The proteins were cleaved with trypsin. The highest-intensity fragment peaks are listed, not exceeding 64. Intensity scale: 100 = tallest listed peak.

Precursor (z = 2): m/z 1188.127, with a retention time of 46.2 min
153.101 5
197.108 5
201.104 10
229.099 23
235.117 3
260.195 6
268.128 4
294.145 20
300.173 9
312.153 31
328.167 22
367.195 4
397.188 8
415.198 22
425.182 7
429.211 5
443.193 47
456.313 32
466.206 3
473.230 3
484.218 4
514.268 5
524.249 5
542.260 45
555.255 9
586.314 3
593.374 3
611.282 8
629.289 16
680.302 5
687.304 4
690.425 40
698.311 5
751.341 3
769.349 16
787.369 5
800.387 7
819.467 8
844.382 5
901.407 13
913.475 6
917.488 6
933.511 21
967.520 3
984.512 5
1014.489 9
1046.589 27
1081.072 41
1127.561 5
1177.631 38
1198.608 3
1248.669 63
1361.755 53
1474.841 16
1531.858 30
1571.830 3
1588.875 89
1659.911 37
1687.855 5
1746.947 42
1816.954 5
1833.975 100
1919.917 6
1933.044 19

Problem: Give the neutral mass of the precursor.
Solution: It comes to 2374.239 Da, via (m/z − 1.00728) × 2.

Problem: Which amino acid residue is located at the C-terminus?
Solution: Lysine, written K.

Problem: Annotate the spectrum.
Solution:
mz,ion
260.195,y2 +LK
456.313,y4 +PV
593.374,y5 +H
690.425,y6 +P
819.467,y7 +E
933.511,y8 +N
1046.589,y9 +L
1177.631,y10 +M
1248.669,y11 +A
1361.755,y12 +L
1474.841,y13 +L
1531.858,y14 +G
1588.875,y15 +G
1659.911,y16 +A
1746.947,y17 +S
1833.975,y18 +S
917.488,y18 2+
1933.044,y19 +V
1081.072,y21 2+ +PM
312.153,b3 +(ac)-ATP
443.193,b4 +M
542.260,b5 +V
629.289,b6 +S
844.382,b9 +SAG
901.407,b10 +G
1014.489,b11 +L
1127.561,b12 +L
1198.608,b13 +A
1919.917,b19
1816.954,y18-NH3
294.145,b3-H2O
425.182,b4-H2O
524.249,b5-H2O
611.282,b6-H2O
698.311,b7-H2O
769.349,b8-H2O
415.198,a4
514.268,a5
201.104,PM-CO internal
229.099,PM internal
235.117,PH internal
328.167,PMV internal
429.211,TPMV internal

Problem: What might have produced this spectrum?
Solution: (ac)-ATPMVSSAGGLLAMLNEPHPVLK
P(correct): 0.99

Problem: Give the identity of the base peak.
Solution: The peak at m/z 1833.975 comes from y18, that is, the last 18 residues (SSAGGLLAMLNEPHPVLK), charge 1+.

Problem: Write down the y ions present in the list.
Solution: y2, y4, y5, y6, y7, y8, y9, y10, y11, y12, y13, y14, y15, y16, y17, y18, y19 and y21.

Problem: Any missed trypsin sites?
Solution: No.